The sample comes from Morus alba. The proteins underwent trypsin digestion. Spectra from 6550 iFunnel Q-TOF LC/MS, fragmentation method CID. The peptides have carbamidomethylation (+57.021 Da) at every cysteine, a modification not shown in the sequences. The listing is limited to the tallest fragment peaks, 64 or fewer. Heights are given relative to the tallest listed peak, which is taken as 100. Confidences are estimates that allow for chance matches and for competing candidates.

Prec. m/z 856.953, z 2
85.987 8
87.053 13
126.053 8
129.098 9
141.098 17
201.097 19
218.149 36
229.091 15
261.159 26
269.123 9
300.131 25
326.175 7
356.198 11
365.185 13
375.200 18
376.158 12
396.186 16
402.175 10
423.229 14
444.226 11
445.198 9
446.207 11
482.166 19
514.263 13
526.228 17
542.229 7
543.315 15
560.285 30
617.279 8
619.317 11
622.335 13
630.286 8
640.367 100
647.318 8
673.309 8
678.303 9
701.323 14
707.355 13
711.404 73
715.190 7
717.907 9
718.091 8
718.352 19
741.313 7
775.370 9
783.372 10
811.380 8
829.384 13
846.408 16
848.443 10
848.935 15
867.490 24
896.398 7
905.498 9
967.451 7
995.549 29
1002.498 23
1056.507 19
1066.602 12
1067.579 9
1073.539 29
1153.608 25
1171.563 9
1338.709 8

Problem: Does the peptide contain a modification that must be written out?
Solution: No, there is none to report.

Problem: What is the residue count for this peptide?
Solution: 18 residues in total.

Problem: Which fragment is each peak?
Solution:
y2: 218.149
y5: 543.315
y6: 640.367
y7: 711.404
y9: 867.490
y11: 995.549
y12: 1066.602
y13: 1153.608
y15: 1338.709
b2: 261.159
b3: 375.200
b5: 560.285
b6: 647.318
b7: 718.352
b8: 775.370
b9: 846.408
b11: 1002.498
b12: 1073.539
b6-NH3: 630.286
b7-NH3: 701.323
b9-NH3: 829.384
b12-NH3: 1056.507
a6: 619.317
precursor-NH3²⁺: 848.443
internal NN-CO: 201.097
internal NN: 229.091
internal NNA: 300.131

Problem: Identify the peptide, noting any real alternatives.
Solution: LFNNASAGAGVAPPLDAK, probability 0.99

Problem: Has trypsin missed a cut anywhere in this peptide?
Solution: None present.

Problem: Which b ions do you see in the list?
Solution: b2, b3, b5, b6, b7, b8, b9, b11 and b12.

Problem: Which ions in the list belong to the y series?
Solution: y2, y5, y6, y7, y9, y11, y12, y13 and y15.

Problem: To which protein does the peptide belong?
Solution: Far upstream element-binding protein 2 (L484_019523, W9R3G4, Morus notabilis), residues 74 to 91.